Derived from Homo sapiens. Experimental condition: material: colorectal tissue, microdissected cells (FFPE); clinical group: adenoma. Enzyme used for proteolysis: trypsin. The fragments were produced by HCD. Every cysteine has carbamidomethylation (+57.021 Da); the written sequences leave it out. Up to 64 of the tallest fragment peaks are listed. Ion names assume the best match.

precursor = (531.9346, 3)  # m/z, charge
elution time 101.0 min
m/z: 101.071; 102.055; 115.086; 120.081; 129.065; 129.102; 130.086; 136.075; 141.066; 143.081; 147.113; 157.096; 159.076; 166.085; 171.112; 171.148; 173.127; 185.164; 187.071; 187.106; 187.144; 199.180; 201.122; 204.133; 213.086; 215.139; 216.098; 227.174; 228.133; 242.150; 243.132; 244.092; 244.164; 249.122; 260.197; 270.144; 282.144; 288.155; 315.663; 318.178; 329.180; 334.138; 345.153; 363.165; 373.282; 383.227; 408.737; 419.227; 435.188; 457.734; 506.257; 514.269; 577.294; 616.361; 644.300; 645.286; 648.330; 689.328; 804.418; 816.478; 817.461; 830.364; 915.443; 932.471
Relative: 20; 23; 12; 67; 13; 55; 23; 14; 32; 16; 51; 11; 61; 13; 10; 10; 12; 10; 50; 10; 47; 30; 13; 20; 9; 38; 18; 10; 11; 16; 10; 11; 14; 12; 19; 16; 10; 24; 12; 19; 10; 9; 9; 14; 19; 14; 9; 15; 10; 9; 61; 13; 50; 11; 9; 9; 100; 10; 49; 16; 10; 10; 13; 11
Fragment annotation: [(147.113, "y1"), (204.133, "y2"), (318.178, "y3"), (419.227, "y4"), (506.257, "y5"), (577.294, "y6"), (648.330, "y7"), (804.418, "y9"), (932.471, "y10"), (187.071, "b2"), (334.138, "b3"), (435.188, "b4"), (129.102, "y1-H2O"), (130.086, "y1-NH3"), (187.106, "y2-NH3"), (315.663, "y7-H2O^2"), (915.443, "y10-NH3"), (457.734, "y10-H2O^2"), (644.300, "b6-H2O"), (645.286, "b6-NH3"), (830.364, "b8-NH3"), (159.076, "a2"), (115.086, "internal AA-CO"), (143.081, "internal AA"), (157.096, "internal GV"), (171.112, "internal VA"), (216.098, "internal TN"), (228.133, "internal NL"), (242.150, "internal LQ"), (249.122, "internal FT"), (329.180, "internal TNL"), (345.153, "internal FTN-H2O"), (363.165, "internal FTN"), (101.071, "imm(Q)"), (102.055, "imm(E)"), (120.081, "imm(F)")]
Candidate peptides: {"GEFTNLQGVAASTNGK": "99%"}
Modifications: none | Monoisotopic mass: 1592.7794 Da | Error: +1.6 ppm | Intensity explained: 66% | Protein match: Tripartite motif-containing protein 2 (TRIM2, Q9C040) | Protein positions: 484-499